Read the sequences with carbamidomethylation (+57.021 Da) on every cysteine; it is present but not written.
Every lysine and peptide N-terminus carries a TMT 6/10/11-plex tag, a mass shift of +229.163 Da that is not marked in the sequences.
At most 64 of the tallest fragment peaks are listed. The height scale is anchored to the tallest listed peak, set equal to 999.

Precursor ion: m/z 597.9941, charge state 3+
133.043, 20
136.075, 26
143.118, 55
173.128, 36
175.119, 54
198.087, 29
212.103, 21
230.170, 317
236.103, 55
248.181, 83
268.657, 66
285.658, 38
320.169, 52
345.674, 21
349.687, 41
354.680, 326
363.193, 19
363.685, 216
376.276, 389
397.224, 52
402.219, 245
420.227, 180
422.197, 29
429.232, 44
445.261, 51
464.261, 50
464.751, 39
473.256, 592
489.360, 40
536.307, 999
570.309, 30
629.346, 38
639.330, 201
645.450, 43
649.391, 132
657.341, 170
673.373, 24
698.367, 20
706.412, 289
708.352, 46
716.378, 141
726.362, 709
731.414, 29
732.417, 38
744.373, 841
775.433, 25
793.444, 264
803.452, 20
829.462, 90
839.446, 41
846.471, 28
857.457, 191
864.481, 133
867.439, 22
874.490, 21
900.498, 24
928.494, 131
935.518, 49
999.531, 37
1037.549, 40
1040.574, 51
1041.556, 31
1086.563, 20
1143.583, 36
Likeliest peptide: GDAPSSLAASGICK
Probability: 0.99
Mods: only the fixed ones | Chemical formula: C70[13C]8H132N18[15N]2O25S | Precursor mass error: +0.1 ppm | Cleavages seen: 12 of 13 | Protein match: GTPase activating Rap/RanGAP domain-like 3 (Garnl3, A0A8I5ZUD1) | Position in protein: 563-576 | Order not shown by the fragments: G1-D2
Fragment assignments:
133.043, 20 immonium C(cam)
136.075, 26 n/a
143.118, 55 n/a
173.128, 36 n/a
175.119, 54 n/a
198.087, 29 n/a
212.103, 21 n/a
230.170, 317 cleaved tag
236.103, 55 n/a
248.181, 83 n/a
268.657, 66 y2^2+
285.658, 38 n/a
320.169, 52 n/a
345.674, 21 n/a
349.687, 41 n/a
354.680, 326 n/a
363.193, 19 n/a
363.685, 216 n/a
376.276, 389 y1
397.224, 52 y5^2+
402.219, 245 b2
420.227, 180 n/a
422.197, 29 n/a
429.232, 44 n/a
445.261, 51 a3
464.261, 50 n/a
464.751, 39 n/a
473.256, 592 b3
489.360, 40 n/a
536.307, 999 y2
570.309, 30 b4
629.346, 38 a5
639.330, 201 b5-18
645.450, 43 n/a
649.391, 132 y3
657.341, 170 b5
673.373, 24 n/a
698.367, 20 n/a
706.412, 289 y4
708.352, 46 n/a
716.378, 141 a6
726.362, 709 b6-18
731.414, 29 n/a
732.417, 38 n/a
744.373, 841 b6
775.433, 25 y5-18
793.444, 264 y5
803.452, 20 n/a
829.462, 90 a7
839.446, 41 b7-18
846.471, 28 y6-18
857.457, 191 b7
864.481, 133 y6
867.439, 22 n/a
874.490, 21 n/a
900.498, 24 a8
928.494, 131 b8
935.518, 49 y7
999.531, 37 b9
1037.549, 40 n/a
1040.574, 51 n/a
1041.556, 31 n/a
1086.563, 20 b10
1143.583, 36 b11

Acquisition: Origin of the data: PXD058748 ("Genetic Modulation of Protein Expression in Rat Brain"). The sample was prepared from Rattus norvegicus. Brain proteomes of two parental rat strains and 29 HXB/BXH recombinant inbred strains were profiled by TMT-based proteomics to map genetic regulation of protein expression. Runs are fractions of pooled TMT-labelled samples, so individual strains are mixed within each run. The sample: material: whole brain. The protease used was trypsin. The instrument was Orbitrap Fusion, and the fragmentation method was HCD.